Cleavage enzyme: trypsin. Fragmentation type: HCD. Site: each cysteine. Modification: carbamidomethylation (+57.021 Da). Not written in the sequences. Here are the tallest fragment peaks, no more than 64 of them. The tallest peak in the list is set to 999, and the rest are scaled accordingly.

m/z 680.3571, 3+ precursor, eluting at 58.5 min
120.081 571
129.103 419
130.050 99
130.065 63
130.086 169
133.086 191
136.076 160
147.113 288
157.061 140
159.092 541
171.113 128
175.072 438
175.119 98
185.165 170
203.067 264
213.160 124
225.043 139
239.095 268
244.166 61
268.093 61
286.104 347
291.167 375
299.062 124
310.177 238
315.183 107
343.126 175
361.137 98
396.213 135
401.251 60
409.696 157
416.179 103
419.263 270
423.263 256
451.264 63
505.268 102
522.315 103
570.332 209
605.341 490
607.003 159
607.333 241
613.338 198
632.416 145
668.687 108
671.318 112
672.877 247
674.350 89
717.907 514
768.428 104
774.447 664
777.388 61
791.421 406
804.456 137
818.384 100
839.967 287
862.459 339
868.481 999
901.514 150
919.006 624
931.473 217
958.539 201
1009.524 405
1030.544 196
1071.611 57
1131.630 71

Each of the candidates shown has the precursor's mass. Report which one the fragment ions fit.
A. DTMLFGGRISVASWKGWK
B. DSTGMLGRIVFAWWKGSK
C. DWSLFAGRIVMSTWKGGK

The answer is B.

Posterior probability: 99%
Ions assigned: 120.081 [immonium F], 129.103 [y1-H2O], 130.086 [y1-NH3], 147.113 [y1], 159.092 [immonium W], 171.113 [int. LG], 175.072 [a2], 185.165 [int. IV-CO], 203.067 [b2], 213.160 [int. IV], 286.104 [b3-H2O], 291.167 [y3], 315.183 [int. WK], 343.126 [b4-H2O], 361.137 [b4], 396.213 [y6²⁺], 401.251 [y4-H2O], 409.696 [b8²⁺], 419.263 [y4], 505.268 [y8²⁺], 605.341 [y5], 674.350 [prec-H2O³⁺], 717.907 [y12²⁺], 774.447 [y13²⁺], 791.421 [y6], 818.384 [b8], 839.967 [y14²⁺], 862.459 [y7], 868.481 [y15²⁺], 919.006 [y16²⁺], 931.473 [b9], 1009.524 [y8], 1030.544 [b10]